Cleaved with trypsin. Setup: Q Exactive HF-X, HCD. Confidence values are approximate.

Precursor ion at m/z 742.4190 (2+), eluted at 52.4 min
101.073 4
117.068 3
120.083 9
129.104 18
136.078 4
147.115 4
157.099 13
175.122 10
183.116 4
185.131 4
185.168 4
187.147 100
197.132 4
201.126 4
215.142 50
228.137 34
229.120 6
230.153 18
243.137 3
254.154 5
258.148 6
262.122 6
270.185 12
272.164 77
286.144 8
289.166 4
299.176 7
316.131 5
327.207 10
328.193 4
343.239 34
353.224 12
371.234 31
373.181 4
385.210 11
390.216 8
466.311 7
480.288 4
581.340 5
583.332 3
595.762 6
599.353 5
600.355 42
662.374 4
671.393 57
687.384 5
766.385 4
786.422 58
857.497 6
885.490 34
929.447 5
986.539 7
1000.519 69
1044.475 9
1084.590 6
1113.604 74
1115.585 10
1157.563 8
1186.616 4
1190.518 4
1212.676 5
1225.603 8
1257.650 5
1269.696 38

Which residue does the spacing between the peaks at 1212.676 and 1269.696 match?
The interval measures 57.020 and matches glycine (G), residue mass 57.021.

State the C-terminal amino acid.
R, that is, arginine.

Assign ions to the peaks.
175.122 y1+, 289.166 y2+, 390.216 y3+, 600.355 y5+, 671.393 y6+, 786.422 y7+, 885.490 y8+, 1000.519 y9+, 1113.604 y10+, 1212.676 y11+, 1269.696 y12+, 215.142 b2+, 272.164 b3+, 371.234 b4+, 599.353 b6+, 583.332 y5-NH3+, 197.132 b2-H2O+, 254.154 b3-H2O+, 353.224 b4-H2O+, 466.311 b5-H2O+, 581.340 b6-H2O+, 187.147 a2+, 343.239 a4+, 129.104 int. GV-CO, 157.099 int. GV, 201.126 int. LD-CO, 229.120 int. LD, 270.185 int. IGV, 286.144 int. VDA, 328.193 int. VLD

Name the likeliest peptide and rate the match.
* TIGVLDVDAPITNR, probability 99%
Probable co-eluting peptide: LNAAEEAVQEAAIR (2+), giving 228.137 b2+, 299.176 b3+, 687.384 y6+, 857.497 y8+, 986.539 y9+, 1115.585 y10+, 1186.616 y11+